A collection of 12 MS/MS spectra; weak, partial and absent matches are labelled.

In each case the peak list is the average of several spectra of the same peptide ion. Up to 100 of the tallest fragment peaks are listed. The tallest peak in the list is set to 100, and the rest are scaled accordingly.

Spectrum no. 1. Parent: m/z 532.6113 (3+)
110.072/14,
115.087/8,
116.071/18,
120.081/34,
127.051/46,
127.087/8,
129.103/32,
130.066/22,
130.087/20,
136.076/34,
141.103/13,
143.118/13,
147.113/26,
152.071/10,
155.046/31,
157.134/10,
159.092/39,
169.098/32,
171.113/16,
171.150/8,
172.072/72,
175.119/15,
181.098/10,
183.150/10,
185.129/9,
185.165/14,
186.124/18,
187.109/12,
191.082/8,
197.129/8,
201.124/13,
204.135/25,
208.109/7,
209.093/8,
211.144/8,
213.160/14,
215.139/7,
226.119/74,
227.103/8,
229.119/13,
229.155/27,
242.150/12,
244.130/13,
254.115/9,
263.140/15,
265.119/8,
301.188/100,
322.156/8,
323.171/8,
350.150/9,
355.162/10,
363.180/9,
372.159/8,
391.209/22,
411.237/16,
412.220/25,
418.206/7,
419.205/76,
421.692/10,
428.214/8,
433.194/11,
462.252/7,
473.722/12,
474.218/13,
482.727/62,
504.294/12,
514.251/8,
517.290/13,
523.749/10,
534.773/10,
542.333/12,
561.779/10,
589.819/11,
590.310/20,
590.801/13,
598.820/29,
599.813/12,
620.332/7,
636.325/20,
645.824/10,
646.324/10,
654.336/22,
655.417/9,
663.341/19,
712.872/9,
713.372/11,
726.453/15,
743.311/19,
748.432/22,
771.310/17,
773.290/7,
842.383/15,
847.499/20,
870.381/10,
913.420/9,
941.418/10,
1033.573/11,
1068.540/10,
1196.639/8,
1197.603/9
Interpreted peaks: 169.098 [y1 +K-(na)] | 226.119 [y2 +G] | 323.171 [y3 +P] | 748.432 [y7] | 847.499 [y8 +V] | 1033.573 [y9 +W] | 517.290 [y9 2+] | 1196.639 [y10 +Y] | 598.820 [y10 2+] | 663.341 [y11 2+ +E] | 712.872 [y12 2+ +V] | 172.072 [b2 +GN] | 152.071 [y1-NH3] | 208.109 [y2-H2O] | 209.093 [y2-NH3] | 590.310 [y10-NH3 2+] | 654.336 [y11-H2O 2+] | 155.046 [b2-NH3] | 254.115 [b3-NH3] | 136.076 [imm. Y] | 159.092 [imm. W] | 590.801 [y10-NH3 2+ isotope] | 713.372 [y12 2+ isotope]
Proposed peptides:
* GNVEYWVALIQPGK, carrying a sodium ion in place of a proton (+21.982 Da) at an undetermined site (0.99)

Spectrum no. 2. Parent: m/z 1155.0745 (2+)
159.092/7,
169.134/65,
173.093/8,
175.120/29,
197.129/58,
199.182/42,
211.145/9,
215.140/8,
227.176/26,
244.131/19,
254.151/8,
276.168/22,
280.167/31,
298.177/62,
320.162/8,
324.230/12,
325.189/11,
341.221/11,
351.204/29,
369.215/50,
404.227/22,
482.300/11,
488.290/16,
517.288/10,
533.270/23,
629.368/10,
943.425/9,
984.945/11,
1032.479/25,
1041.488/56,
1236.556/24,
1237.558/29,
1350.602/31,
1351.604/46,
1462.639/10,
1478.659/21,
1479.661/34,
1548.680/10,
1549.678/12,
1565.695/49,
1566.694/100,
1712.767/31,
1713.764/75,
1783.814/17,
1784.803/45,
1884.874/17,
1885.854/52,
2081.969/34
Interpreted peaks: 175.120 [y1 +R] | 276.168 [y2 +T] | 404.227 [y3 +Q] | 533.270 [y4 +E] | 227.176 [b2 +II] | 324.230 [b3 +P] | 199.182 [a2] | 159.092 [imm. W]
Proposed peptides:
* IIPVTAFSQNCSLIWCEQTR (0.90)

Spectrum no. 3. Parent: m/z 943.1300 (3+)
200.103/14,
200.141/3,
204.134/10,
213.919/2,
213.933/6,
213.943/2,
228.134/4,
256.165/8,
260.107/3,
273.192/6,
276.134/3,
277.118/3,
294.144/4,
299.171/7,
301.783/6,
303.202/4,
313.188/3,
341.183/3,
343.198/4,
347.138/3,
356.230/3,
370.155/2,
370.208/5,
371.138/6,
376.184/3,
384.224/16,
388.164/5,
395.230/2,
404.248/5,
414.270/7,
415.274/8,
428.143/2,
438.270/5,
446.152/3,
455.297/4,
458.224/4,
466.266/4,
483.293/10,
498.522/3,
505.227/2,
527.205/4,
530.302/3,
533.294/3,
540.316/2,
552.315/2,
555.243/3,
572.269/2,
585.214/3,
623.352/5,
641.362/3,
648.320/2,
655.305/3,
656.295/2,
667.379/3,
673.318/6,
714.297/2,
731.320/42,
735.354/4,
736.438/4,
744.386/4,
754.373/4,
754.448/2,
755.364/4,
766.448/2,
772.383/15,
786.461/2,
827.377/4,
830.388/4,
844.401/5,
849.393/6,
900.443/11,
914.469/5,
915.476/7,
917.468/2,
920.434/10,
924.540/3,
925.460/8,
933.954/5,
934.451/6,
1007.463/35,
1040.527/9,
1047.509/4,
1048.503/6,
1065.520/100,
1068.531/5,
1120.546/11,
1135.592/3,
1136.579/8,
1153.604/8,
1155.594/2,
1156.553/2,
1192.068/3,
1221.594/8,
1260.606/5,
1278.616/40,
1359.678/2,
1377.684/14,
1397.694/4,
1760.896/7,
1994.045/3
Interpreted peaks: 204.134 [y2 +GK] | 303.202 [y3 +V] | 404.248 [y4 +T] | 533.294 [y5 +E] | 648.320 [y6 +D] | 735.354 [y7 +S] | 849.393 [y8 +N] | 920.434 [y9 +A] | 1007.463 [y10 +S] | 1120.546 [y11 +I] | 1221.594 [y12 +T] | 1278.616 [y13 +G] | 1377.684 [y14 +V] | 1760.896 [y18] | 1260.606 [y13-H2O] | 1359.678 [y14-H2O] | 1048.503 [y21-NH3 2+] | 256.165 [int AIA] | 299.171 [int AQV] | 313.188 [int IAQ] | 384.224 [int AIAQ] | 446.152 [int NSDE]
Proposed peptides:
* ALSVPC(cam)SDSKAIAQVGTISANSDETVGK and a sodium ion in place of a proton (+21.982 Da), position not fixed by the fragments (0.99)

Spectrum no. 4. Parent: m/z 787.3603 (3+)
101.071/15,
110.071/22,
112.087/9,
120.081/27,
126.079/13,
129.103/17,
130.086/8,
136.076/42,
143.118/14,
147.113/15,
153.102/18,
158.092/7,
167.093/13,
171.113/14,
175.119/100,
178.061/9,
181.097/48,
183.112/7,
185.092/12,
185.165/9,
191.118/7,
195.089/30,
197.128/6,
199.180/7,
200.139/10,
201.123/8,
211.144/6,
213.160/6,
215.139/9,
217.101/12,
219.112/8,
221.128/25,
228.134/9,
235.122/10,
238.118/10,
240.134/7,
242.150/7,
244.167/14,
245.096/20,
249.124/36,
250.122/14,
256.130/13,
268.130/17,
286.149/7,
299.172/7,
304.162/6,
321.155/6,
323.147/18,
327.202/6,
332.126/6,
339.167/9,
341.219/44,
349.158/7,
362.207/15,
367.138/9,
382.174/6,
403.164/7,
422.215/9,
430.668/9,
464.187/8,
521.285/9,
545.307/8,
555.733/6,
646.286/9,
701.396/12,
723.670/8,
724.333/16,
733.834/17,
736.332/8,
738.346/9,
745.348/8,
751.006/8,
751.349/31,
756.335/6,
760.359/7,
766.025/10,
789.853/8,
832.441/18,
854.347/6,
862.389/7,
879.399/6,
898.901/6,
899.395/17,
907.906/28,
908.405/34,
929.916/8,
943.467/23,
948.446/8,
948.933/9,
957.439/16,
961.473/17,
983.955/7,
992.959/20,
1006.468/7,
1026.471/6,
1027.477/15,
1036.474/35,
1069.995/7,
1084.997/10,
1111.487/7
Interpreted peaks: 175.119 [y1 +R] | 304.162 [y2 +E] | 545.307 [y4 +LQ] | 701.396 [y6 +GV] | 832.441 [y7 +M] | 961.473 [y8 +E] | 929.916 [y16 2+] | 738.346 [y20 3+] | 245.096 [b2 +M(ox)P] | 332.126 [b3 +S] | 403.164 [b4 +A] | 158.092 [y1-NH3] | 286.149 [y2-H2O] | 943.467 [y8-H2O] | 555.733 [y9-H2O 2+] | 1006.468 [y18-NH3 2+] | 181.097 [b2-CH4SO] | 268.130 [b3-CH4SO] | 339.167 [b4-CH4SO] | 217.101 [a2] | 766.025 [precursor-CH4SO 3+] | 228.134 [int AVG] | 238.118 [int PSA-H2O] | 256.130 [int PSA] | 341.219 [int VLQ] | 101.071 [imm. Q] | 112.087 [imm. R-NH3] | 136.076 [imm. Y]
Proposed peptides:
* M(ox)PSAVGYQPTLAEEMGVLQER plus a potassium ion in place of a proton (+37.956 Da), site not determined (0.90)
* MP(ox)SAVGYQPTLAEEMGVLQER + a potassium ion in place of a proton (+37.956 Da) (site open) (0.10)
The site of the modification is ambiguous.

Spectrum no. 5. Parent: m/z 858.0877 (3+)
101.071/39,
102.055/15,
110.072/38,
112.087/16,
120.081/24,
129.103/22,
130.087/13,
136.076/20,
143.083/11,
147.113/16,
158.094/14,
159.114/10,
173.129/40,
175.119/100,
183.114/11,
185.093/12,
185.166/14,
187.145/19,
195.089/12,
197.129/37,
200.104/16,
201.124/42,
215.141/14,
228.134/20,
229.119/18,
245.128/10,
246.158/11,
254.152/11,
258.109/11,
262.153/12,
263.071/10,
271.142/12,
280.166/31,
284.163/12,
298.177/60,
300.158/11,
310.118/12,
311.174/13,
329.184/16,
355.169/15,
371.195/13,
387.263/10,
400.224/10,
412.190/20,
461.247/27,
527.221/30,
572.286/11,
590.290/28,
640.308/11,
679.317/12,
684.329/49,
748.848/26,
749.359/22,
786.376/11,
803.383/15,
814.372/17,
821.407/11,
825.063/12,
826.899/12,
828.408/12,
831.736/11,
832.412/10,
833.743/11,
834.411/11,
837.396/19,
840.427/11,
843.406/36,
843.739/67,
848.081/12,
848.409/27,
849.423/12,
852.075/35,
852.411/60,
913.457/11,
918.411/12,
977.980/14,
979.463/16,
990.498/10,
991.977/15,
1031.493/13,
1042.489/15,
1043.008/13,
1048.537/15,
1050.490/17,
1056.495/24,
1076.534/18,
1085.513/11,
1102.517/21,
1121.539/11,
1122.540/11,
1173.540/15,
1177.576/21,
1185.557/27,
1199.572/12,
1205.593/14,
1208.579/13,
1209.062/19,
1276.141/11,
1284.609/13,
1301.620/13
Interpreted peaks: 175.119 [y1 +R] | 262.153 [y2 +S] | 461.247 [y4 +QA] | 590.290 [y5 +E] | 832.412 [y7 +LE] | 1122.540 [y22 2+] | 825.063 [y24 3+ +TQ] | 201.124 [b2 +VT] | 329.184 [b3 +Q] | 158.094 [y1-NH3] | 245.128 [y2-NH3] | 1177.576 [y23-H2O 2+] | 183.114 [b2-H2O] | 311.174 [b3-H2O] | 173.129 [a2] | 852.411 [precursor-NH3 3+] | 101.071 [imm. Q] | 102.055 [imm. E] | 112.087 [imm. R-NH3]
Proposed peptides:
* VTQQNAALVEE(co2)SAAAAAALEEQASR (0.40)
* VTQQNAALVE(co2)ESAAAAAALEEQASR (0.40)
* VTQQNAALVEESAAAAAALE(co2)EQASR (0.05)
The site of the modification is ambiguous.

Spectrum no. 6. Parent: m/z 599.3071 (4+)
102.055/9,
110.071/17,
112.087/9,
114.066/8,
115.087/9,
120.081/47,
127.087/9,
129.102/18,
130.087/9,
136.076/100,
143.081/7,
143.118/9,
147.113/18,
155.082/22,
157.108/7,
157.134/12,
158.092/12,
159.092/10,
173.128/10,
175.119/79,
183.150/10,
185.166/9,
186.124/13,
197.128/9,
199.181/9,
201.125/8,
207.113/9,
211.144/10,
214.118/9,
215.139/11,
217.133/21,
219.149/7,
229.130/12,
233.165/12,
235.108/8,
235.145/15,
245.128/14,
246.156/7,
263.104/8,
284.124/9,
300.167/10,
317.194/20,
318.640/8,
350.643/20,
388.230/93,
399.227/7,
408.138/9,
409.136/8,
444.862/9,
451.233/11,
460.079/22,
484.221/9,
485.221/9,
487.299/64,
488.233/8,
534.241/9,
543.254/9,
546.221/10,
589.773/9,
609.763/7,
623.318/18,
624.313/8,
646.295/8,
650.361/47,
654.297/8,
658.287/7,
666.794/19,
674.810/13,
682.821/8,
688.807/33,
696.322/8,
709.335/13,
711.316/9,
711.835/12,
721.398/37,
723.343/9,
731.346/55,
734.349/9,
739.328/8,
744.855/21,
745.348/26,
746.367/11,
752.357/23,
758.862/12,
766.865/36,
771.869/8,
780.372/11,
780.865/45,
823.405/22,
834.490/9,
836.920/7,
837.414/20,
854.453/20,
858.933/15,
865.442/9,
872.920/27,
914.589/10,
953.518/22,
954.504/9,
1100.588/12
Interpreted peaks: 175.119 [y1 +R] | 246.156 [y2 +A] | 317.194 [y3 +A] | 388.230 [y4 +A] | 487.299 [y5 +V] | 650.361 [y6 +Y] | 721.398 [y7 +A] | 834.490 [y8 +L] | 155.082 [b2 +PG] | 157.108 [y1-H2O] | 158.092 [y1-NH3] | 229.130 [y2-NH3] | 300.167 [y3-NH3] | 127.087 [a2] | 214.118 [int AAA] | 102.055 [imm. E] | 112.087 [imm. R-NH3] | 136.076 [imm. Y]
Proposed peptides:
* PGVELVEPTSGNTGIALAYVAAAR with a potassium ion in place of a proton (+37.956 Da) (unlocalised) (0.90)

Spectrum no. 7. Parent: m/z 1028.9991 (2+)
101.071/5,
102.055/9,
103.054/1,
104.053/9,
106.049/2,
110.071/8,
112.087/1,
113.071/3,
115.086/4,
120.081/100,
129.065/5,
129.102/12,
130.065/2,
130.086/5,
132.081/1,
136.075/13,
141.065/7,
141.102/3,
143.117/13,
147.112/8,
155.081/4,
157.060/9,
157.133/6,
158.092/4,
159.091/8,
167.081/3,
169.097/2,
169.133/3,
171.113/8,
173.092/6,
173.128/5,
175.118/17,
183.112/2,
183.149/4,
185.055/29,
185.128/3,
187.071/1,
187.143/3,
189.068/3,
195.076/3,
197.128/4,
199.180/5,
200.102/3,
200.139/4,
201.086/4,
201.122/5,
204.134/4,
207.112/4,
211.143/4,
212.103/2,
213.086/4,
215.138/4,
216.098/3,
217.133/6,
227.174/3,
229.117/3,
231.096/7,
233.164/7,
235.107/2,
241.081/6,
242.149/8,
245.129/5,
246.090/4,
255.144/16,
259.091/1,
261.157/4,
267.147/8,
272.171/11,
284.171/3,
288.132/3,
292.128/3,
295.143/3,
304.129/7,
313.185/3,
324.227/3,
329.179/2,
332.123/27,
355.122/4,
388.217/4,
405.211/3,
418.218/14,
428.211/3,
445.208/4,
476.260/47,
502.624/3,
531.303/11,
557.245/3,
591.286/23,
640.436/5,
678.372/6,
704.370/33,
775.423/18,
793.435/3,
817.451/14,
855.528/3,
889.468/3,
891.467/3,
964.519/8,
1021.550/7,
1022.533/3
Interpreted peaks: 175.118 [y1 +R] | 272.171 [y2 +P] | 476.260 [y4 +GF] | 591.286 [y5 +D] | 704.370 [y6 +L] | 817.451 [y7 +L] | 964.519 [y8 +F] | 1021.550 [y9 +G] | 185.128 [b2 +IA] | 313.185 [b3 +Q] | 158.092 [y1-NH3] | 255.144 [y2-NH3] | 157.133 [a2] | 199.180 [int LL-CO] | 200.102 [int AQ] | 201.122 [int LD-CO] | 217.133 [int FP-CO] | 227.174 [int LL] | 229.117 [int LD] | 233.164 [int FL-CO] | 245.129 [int FP] | 261.157 [int FL] | 101.071 [imm. Q] | 102.055 [imm. E] | 112.087 [imm. R-NH3] | 120.081 [imm. F] | 136.075 [imm. Y]
Proposed peptides:
* IAQEDC(cam)RYGFLLDGFPR (0.99)

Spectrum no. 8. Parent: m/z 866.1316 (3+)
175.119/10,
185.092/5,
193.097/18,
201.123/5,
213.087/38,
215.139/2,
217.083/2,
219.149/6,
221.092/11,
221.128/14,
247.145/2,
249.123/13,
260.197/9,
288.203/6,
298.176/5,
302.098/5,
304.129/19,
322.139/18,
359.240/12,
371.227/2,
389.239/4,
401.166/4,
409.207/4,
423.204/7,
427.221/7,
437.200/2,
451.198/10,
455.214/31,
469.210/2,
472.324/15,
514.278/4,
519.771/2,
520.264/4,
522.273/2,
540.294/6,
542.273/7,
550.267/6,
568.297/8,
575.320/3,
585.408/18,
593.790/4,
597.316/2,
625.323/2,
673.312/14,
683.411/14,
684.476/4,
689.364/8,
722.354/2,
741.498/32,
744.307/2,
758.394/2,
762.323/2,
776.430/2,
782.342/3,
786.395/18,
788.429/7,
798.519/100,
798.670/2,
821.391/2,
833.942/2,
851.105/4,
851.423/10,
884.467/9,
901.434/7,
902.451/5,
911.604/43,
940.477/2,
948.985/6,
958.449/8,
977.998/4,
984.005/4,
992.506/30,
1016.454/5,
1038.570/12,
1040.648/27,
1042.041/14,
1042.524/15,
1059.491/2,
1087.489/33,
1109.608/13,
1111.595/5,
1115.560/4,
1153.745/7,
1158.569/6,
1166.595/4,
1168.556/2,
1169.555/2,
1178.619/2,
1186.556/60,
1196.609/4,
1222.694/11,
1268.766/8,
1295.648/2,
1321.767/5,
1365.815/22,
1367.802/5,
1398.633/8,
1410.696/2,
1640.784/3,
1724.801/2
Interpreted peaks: 175.119 [y1 +R] | 288.203 [y2 +L] | 359.240 [y3 +A] | 472.324 [y4 +I] | 585.408 [y5 +L] | 684.476 [y6 +V] | 741.498 [y7 +G] | 798.519 [y8 +G] | 911.604 [y9 +L] | 1040.648 [y10 +E] | 1153.745 [y11 +L] | 1268.766 [y12 +D] | 1365.815 [y13 +P] | 683.411 [y13 2+] | 542.273 [b5] | 514.278 [a5] | 455.214 [int PDLE] | 568.297 [int PDLEL] | 625.323 [int PDLELG]
Proposed peptides:
* GLYAHM(ox)LNSEVPDLELGGVLIALR (0.95)

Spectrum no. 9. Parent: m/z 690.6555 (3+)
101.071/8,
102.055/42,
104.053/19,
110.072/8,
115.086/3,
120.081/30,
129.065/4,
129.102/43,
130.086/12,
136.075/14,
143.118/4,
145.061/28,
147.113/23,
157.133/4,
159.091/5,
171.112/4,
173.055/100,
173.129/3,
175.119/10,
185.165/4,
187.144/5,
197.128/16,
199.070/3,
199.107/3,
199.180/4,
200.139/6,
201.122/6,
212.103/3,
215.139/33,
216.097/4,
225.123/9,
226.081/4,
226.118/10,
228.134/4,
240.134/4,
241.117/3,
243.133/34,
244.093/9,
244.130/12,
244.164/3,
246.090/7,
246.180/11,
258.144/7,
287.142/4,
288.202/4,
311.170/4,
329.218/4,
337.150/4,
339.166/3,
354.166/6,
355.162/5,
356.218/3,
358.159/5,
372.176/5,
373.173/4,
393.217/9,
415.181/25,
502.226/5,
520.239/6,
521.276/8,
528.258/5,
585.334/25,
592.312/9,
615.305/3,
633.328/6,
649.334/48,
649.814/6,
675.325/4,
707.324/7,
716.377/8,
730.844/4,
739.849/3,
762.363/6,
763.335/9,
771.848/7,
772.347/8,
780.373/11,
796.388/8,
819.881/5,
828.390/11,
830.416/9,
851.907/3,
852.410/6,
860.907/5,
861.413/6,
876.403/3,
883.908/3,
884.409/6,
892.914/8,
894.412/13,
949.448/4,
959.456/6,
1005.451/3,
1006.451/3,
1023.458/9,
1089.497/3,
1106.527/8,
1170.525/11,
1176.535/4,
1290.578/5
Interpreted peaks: 147.113 [y1 +K] | 246.180 [y2 +V] | 393.217 [y3 +M(ox)] | 521.276 [y4 +Q] | 592.312 [y5 +A] | 649.334 [y6 +G] | 780.373 [y7 +M] | 894.412 [y8 +N] | 1023.458 [y9 +E] | 1170.525 [y10 +F] | 649.814 [y11 2+ +K] | 707.324 [y12 2+ +D] | 771.848 [y13 2+ +E] | 828.390 [y14 2+ +L] | 892.914 [y15 2+ +E] | 949.448 [y16 2+ +I] | 173.055 [b1 +(carb)-E] | 415.181 [b3 +IE] | 528.258 [b4 +L] | 1176.535 [b9] | 1290.578 [b10 +N] | 129.102 [y1-H2O] | 130.086 [y1-NH3] | 329.218 [y3-CH4SO] | 585.334 [y6-CH4SO] | 716.377 [y7-CH4SO] | 763.335 [y7-NH3] | 830.416 [y8-CH4SO] | 959.456 [y9-CH4SO] | 1005.451 [y9-H2O] | 1106.527 [y10-CH4SO] | 675.325 [y12-CH4SO 2+] | 739.849 [y13-CH4SO 2+] | 796.388 [y14-CH4SO 2+] | 819.881 [y14-NH3 2+] | 860.907 [y15-CH4SO 2+] | 883.908 [y15-H2O 2+] | 884.409 [y15-NH3 2+] | 145.061 [a1] | 258.144 [a2] | 129.065 [int GA] | 215.139 [int IE-CO] | 216.097 [int EN-CO] | 225.123 [int IE-H2O] | 226.081 [int EN-H2O] | 243.133 [int IE] | 244.093 [int EN] | 244.130 [int DK] | 246.090 [int NM] | 354.166 [int ELE-H2O] | 355.162 [int EDK-H2O] | 356.218 [int IEL] | 358.159 [int LED] | 372.176 [int ELE] | 373.173 [int EDK] | 520.239 [int EDKF] | 101.071 [imm. Q] | 102.055 [imm. E] | 104.053 [imm. M] | 120.081 [imm. F] | 772.347 [y13 2+ isotope] | 861.413 [y15-CH4SO 2+ isotope] | 1006.451 [y9-H2O isotope]
Proposed peptides:
* (carb)-EIELEDKFENMGAQM(ox)VK (0.99)

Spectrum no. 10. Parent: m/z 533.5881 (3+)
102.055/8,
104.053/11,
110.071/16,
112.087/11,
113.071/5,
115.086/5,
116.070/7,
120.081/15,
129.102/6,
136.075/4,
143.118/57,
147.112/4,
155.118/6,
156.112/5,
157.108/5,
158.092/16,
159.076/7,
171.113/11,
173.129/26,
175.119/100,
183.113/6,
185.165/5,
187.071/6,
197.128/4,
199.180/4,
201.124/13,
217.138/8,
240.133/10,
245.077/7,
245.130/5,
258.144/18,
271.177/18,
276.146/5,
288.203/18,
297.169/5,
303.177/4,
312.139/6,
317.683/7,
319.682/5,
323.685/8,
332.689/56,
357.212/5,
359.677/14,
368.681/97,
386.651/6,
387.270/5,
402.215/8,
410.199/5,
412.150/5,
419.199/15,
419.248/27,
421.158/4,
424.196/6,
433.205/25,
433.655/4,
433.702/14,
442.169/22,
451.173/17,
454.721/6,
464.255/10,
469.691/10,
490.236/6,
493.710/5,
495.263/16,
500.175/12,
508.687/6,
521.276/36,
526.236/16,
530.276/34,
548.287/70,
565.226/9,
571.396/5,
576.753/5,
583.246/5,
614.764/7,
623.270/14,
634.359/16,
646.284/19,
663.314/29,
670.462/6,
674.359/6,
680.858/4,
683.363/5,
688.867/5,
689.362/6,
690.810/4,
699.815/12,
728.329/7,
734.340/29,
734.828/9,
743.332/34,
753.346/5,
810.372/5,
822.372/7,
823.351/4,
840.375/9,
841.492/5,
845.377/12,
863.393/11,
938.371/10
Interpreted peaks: 175.119 [y1 +R] | 288.203 [y2 +L] | 419.248 [y3 +M] | 548.287 [y4 +E] | 663.314 [y5 +D] | 734.340 [y6 +A] | 863.393 [y7 +E] | 508.687 [y8 2+ +D(k)] | 565.226 [y9 2+ +L] | 614.764 [y10 2+ +V] | 699.815 [y12 2+ +GL] | 743.332 [y13 2+ +S] | 201.124 [b2 +LS] | 258.144 [b3 +G] | 157.108 [y1-H2O] | 158.092 [y1-NH3] | 271.177 [y2-NH3] | 402.215 [y3-NH3] | 530.276 [y4-H2O] | 646.284 [y5-NH3] | 845.377 [y7-H2O] | 500.175 [y8-NH3 2+] | 690.810 [y12-H2O 2+] | 734.828 [y13-NH3 2+] | 183.113 [b2-H2O] | 240.133 [b3-H2O] | 173.129 [a2] | 143.118 [int GL-CO] | 159.076 [int AD-CO] | 171.113 [int GL] | 187.071 [int AD] | 217.138 [int ML-CO] | 245.077 [int DE] | 245.130 [int ML] | 357.212 [int SGLV] | 102.055 [imm. E] | 104.053 [imm. M] | 112.087 [imm. R-NH3]
Proposed peptides:
* LSGLVLDEADEMLR and a potassium ion in place of a proton (+37.956 Da), position not fixed by the fragments (0.99)

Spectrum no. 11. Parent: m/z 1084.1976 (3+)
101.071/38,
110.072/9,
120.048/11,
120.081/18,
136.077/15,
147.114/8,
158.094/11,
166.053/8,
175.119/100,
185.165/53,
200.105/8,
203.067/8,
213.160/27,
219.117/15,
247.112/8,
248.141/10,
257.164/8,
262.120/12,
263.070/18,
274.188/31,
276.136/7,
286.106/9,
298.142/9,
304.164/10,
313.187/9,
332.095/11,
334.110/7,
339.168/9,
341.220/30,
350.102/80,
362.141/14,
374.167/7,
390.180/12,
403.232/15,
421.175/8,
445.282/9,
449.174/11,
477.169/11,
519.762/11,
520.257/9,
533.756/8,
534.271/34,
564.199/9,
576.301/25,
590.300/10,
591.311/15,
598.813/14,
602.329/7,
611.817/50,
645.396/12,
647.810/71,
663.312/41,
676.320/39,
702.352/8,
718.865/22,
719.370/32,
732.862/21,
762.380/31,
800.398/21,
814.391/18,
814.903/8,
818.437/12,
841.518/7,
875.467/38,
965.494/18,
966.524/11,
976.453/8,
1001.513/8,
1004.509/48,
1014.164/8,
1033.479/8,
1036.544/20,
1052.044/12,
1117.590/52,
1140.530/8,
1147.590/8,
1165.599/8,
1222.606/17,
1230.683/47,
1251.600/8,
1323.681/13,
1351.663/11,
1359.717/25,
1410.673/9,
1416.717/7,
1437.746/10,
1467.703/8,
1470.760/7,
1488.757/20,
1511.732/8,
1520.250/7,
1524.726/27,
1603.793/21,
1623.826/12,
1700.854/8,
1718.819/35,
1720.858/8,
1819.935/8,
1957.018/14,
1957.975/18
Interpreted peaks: 175.119 [y1 +R] | 304.164 [y2 +E] | 591.311 [y5 +SLS] | 719.370 [y6 +Q] | 818.437 [y7 +V] | 965.494 [y8 +F] | 1036.544 [y9 +A] | 1165.599 [y10 +E] | 1222.606 [y11 +G] | 611.817 [y11 2+] | 1323.681 [y12 +T] | 1410.673 [y13 +S] | 1467.703 [y14 +G] | 1524.726 [y15 +G] | 1623.826 [y16 +V] | 1957.018 [y19 +GLY] | 1140.530 [y22 2+ +GID(k)] | 213.160 [b2 +LV] | 341.220 [b3 +Q] | 602.329 [b5 +FN] | 1351.663 [b12] | 158.094 [y1-NH3] | 374.167 [y3-NH3] | 702.352 [y6-NH3] | 1147.590 [y10-H2O] | 185.165 [a2] | 390.180 [int QFN] | 101.071 [imm. Q] | 120.081 [imm. F] | 136.077 [imm. Y]
Proposed peptides:
* LVQFNIQQGIDGLYVGGSTGEAFVQSLSER, carrying a potassium ion in place of a proton (+37.956 Da) at an undetermined site (0.99)

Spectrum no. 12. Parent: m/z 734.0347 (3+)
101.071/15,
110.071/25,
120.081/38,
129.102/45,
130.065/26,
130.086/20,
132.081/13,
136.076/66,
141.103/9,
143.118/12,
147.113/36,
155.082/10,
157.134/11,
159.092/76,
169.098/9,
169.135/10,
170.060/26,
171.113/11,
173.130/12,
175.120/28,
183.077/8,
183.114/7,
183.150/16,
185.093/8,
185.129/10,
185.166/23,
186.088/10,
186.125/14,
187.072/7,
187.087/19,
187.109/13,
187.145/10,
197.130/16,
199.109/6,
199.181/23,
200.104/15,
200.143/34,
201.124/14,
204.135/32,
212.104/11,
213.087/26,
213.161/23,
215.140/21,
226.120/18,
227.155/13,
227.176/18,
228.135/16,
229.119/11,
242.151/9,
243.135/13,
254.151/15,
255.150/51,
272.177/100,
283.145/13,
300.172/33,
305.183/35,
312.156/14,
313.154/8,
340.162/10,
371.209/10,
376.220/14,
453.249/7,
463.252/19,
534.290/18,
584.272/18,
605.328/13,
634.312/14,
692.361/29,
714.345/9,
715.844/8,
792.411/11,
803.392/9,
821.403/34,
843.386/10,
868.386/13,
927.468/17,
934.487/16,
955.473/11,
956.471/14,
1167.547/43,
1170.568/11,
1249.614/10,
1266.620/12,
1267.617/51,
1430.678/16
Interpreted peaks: 147.113 [y1 +K] | 204.135 [y2 +G] | 305.183 [y3 +T] | 376.220 [y4 +A] | 463.252 [y5 +S] | 534.290 [y6 +A] | 605.328 [y7 +A] | 692.361 [y8 +S] | 821.403 [y9 +E] | 934.487 [y10 +I] | 1170.568 [y12 +D(na)V] | 1267.617 [y13 +P] | 634.312 [y13 2+] | 1430.678 [y14 +Y] | 715.844 [y14 2+] | 300.172 [b2 +WL] | 371.209 [b3 +A] | 1167.547 [b10] | 1266.620 [b11 +V] | 129.102 [y1-H2O] | 130.086 [y1-NH3] | 186.125 [y2-H2O] | 187.109 [y2-NH3] | 803.392 [y9-H2O] | 272.177 [a2] | 157.134 [int LA-CO] | 185.129 [int LA] | 185.166 [int VI-CO] | 186.088 [int QG] | 187.145 [int TI-CO] | 197.130 [int TI-H2O] | 200.104 [int AQ] | 213.161 [int VI] | 215.140 [int TI] | 243.135 [int IE] | 101.071 [imm. Q] | 136.076 [imm. Y] | 159.092 [imm. W]
Proposed peptides:
* WLAQGTIYPDVIESAASATGK + a sodium ion in place of a proton (+21.982 Da) (site open) (0.99)

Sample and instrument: organism=Escherichia coli. Peptides were fragmented with HCD.